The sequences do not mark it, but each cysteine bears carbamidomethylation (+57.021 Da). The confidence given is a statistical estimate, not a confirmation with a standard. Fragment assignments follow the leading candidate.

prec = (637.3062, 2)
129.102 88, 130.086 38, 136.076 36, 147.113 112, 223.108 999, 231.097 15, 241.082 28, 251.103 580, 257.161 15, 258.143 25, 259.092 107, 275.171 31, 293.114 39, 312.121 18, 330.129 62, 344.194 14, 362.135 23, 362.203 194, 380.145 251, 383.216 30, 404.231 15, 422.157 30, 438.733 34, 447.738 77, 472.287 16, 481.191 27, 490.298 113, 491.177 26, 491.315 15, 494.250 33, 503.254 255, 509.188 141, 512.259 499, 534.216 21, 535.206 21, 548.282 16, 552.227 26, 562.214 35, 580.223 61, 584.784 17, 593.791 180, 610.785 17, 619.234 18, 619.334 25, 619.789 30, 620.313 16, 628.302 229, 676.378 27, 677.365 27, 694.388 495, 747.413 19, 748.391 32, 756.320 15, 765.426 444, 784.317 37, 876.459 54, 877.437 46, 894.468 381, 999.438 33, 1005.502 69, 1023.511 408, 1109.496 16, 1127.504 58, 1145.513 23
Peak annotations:
  147.113 y1+
  275.171 y2+
  362.203 y3+
  490.298 y4+
  694.388 y6+
  765.426 y7+
  383.216 y7++
  894.468 y8+
  447.738 y8++
  1023.511 y9+
  512.259 y9++
  593.791 y10++
  251.103 b2+
  380.145 b3+
  509.188 b4+
  580.223 b5+
  784.317 b7+
  999.438 b9+
  1127.504 b10+
  129.102 y1-H2O+
  130.086 y1-NH3+
  257.161 y2-H2O+
  258.143 y2-NH3+
  344.194 y3-H2O+
  472.287 y4-H2O+
  676.378 y6-H2O+
  677.365 y6-NH3+
  747.413 y7-H2O+
  876.459 y8-H2O+
  877.437 y8-NH3+
  438.733 y8-H2O++
  1005.502 y9-H2O+
  503.254 y9-H2O++
  584.784 y10-H2O++
  362.135 b3-H2O+
  491.177 b4-H2O+
  562.214 b5-H2O+
  619.234 b6-H2O+
  1109.496 b10-H2O+
  223.108 a2+
  481.191 a4+
  552.227 a5+
  756.320 a7+
  628.302 p-H2O++
  231.097 int. EE-CO
  241.082 int. EE-H2O
  259.092 int. EE
  293.114 int. YE
  312.121 int. EEA-H2O
  330.129 int. EEA
  404.231 int. AGFK
  422.157 int. YEE
  136.076 Y immonium
Best hit: SYEEAGFKSQK (0.99)
PTMs: none | Elemental formula: C56H84N14O20 | Bonds covered: 9 of 10 | Observed mass: 1272.598 Da | Stretches of unproven order: G6-F7

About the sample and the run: Sample conditions: run type: standard. Frag. method: HCD. Origin: chemical peptide synthesis.